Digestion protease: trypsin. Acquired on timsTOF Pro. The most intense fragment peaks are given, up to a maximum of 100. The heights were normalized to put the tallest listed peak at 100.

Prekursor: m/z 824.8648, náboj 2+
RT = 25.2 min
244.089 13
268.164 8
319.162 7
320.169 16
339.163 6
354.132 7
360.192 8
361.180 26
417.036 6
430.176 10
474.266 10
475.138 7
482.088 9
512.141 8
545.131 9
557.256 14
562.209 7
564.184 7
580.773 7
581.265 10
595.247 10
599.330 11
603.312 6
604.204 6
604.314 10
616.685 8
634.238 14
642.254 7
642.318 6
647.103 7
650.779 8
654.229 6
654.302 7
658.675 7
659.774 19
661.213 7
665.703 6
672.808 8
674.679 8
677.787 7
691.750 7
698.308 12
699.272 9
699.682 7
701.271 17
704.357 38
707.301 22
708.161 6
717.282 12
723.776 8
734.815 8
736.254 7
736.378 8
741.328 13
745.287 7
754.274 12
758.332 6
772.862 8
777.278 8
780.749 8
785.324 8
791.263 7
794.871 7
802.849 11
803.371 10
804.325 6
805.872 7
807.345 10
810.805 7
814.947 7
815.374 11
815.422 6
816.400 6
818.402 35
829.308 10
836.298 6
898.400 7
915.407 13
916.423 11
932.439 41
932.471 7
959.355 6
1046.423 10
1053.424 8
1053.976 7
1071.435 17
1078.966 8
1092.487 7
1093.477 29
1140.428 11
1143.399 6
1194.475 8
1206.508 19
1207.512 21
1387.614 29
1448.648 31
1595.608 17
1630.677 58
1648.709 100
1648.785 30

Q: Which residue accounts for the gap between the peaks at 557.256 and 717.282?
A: A residue mass of 160.031, that of cysteine (C) with carbamidomethylation, matches the observed gap of 160.026.

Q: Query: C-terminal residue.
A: R = arginine.

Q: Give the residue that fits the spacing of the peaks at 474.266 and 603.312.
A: It works out to 129.046, which fits glutamate (E) (residue mass 129.043).

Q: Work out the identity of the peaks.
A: y3 361.180 | y4 474.266 | b5 557.256 | y10-NH3 2+ 595.247 | y5 603.312 | y11-NH3 2+ 659.774 | b6-H2O 699.272 | y6 704.357 | b6 717.282 | y7 818.402 | y8-NH3 915.407 | y8 932.439 | b9 1046.423 | y9 1092.487 | y10 1206.508 | y10 M+1 1207.512 | y12 1448.648

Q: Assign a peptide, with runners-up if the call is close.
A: EALENC[Carbamidomethyl]NNTEIEGR
Probability: 0.99
Other contenders: n/a

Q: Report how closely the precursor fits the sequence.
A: Calc. m/z 824.8652, error -0.5 ppm.